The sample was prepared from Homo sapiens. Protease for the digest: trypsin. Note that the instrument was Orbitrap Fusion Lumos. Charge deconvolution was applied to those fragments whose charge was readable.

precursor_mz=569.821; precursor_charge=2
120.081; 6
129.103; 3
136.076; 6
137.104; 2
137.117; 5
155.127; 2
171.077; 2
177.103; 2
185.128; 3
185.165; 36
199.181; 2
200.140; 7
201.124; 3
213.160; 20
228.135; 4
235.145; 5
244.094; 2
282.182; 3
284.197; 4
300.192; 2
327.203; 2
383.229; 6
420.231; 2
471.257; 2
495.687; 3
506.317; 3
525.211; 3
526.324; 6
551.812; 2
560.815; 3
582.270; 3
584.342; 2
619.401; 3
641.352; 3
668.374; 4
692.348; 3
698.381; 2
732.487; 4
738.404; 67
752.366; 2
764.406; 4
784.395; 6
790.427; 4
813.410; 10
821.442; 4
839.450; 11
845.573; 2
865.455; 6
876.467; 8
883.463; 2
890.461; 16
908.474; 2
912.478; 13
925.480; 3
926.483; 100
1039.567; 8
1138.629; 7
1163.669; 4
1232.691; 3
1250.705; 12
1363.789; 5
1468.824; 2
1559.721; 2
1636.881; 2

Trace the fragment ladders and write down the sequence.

Taking the precursor at m/z 569.821 with its charge of 2+, we get a neutral mass of 1137.627 Da.

y ions, from the C-terminus, starting at water plus a proton (19.018):
y1 185.128: +166.110 = R(+10.01)
y2 284.197: +99.069 = V
y4 526.324: +242.127 = a gap that could be E + L/I, or K + N
y5 641.352: +115.028 = D
y6 738.404: +97.052 = P
y7 839.450: +101.046 = T
y8 926.483: +87.033 = S
y9 1039.567: +113.084 = L/I
What is left from the last y ion to MH+: 99.07 = V

b-ion series, N-terminus onward, starting at 1.007 (a proton):
b2 213.160: +212.153 = a gap that could be L/I + V
b3 300.192: +87.032 = S

Putting the steps together: VLSTPD(242.127 Da)VR[Label:13C(6)15N(4)]. This is not a full sequence. L = Leu or Ile.

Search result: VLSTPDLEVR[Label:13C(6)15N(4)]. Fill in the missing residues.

242.127 = LE (calculated 242.127)
Total: 1137.627 Da calculated, 1137.627 Da from the precursor.

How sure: 0.99
Matched peaks: y1 at 185.13, a2 at 185.17, internal-LS at 201.12, b2 at 213.16, b3-H2O at 282.18, y2 at 284.20, b3 at 300.19, b4-H2O at 383.23, y7 2+ at 420.23, y4 at 526.32, precursor-H2O 2+ at 560.82, y5 at 641.35, y6 at 738.40, y7-H2O at 821.44, y7 at 839.45, y8-H2O at 908.47, y8 at 926.48, y9 at 1039.57, precursor at 1138.63